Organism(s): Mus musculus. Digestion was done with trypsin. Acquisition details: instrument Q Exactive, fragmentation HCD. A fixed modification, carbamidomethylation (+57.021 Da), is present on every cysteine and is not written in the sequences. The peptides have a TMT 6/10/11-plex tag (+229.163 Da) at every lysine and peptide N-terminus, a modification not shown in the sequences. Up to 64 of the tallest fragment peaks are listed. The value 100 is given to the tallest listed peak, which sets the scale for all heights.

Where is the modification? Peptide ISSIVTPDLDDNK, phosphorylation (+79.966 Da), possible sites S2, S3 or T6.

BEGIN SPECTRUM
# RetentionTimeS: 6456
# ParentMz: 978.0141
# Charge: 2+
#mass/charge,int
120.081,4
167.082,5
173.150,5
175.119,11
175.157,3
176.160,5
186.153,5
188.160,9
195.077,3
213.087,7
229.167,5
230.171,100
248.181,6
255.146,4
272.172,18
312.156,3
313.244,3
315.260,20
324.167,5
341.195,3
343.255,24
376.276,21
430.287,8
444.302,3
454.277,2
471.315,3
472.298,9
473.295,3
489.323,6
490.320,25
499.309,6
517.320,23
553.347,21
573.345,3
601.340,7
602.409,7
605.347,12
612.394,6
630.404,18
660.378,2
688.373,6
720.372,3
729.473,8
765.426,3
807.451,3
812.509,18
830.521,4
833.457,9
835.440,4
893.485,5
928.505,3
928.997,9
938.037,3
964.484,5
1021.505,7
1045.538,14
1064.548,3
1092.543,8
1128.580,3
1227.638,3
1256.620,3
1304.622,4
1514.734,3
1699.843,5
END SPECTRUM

For b3 at 517.320, b4 at 630.404 and b5 at 729.473, T6 gives a match and placement on S3 gives none. The site that agrees with b2 at 430.287, b3 at 517.320 and b4 at 630.404 is T6 and not S2. Modification site T6, peptide ISSIVT[Phospho]PDLDDNK.

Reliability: confident, 99%
Ion assignments: internal PD at 213.087, whole tag at 230.171, a1 at 315.260, b1 at 343.255, y1 at 376.276, b2 at 430.287, y2-NH3 at 473.295, a3 at 489.323, y2 at 490.320, b3-H2O at 499.309, b3 at 517.320, a4 at 602.409, y3 at 605.347, b4-H2O at 612.394, b4 at 630.404, y4 at 720.372, b5 at 729.473, b6-H3PO4 at 812.509, y5 at 833.457, y7 at 1045.538, y8-H3PO4 at 1128.580, y9-H3PO4 at 1227.638